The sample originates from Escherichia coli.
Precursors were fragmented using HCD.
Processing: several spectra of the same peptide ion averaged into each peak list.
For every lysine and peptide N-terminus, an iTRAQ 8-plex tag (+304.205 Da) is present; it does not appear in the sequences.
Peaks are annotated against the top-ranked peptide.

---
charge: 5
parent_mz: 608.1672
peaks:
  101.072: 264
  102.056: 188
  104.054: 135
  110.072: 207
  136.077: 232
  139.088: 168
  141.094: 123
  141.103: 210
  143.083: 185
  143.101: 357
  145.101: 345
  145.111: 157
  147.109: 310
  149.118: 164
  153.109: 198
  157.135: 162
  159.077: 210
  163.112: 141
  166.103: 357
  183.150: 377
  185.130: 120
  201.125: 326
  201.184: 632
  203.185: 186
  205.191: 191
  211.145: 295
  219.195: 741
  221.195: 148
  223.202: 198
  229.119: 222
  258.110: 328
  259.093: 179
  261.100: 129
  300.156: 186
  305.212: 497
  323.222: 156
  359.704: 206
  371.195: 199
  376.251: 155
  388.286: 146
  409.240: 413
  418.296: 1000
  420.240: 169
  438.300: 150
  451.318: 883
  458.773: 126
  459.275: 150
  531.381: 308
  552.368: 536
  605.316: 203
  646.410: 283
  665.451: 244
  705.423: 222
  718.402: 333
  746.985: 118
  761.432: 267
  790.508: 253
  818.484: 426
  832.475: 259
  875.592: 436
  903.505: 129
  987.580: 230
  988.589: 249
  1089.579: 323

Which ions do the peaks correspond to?
451.318 [y1], 552.368 [y2], 665.451 [y3], 875.592 [y5], 438.300 [y5^2], 746.985 [y8^2], 790.508 [y9^2], 418.296 [b1], 531.381 [b2], 646.410 [b3], 761.432 [b4], 832.475 [b5], 903.505 [b6], 1089.579 [b8], 258.110 [internal N(deam)AA], 300.156 [internal ADL], 371.195 [internal AADL], 705.423 [internal SGQK], 101.072 [immonium Q], 305.212 [tag ion]

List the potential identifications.
LLDN(deam)AAADLAAISGQKPLITK, probability 99%

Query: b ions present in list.
b1, b2, b3, b4, b5, b6 and b8.

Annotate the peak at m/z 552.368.
Assignment for m/z 552.368: y2, i.e. the last 2 residues (TK), charge 1+.

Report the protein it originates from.
Large ribosomal subunit protein uL5 (rplE, P62399), residues 49 to 69.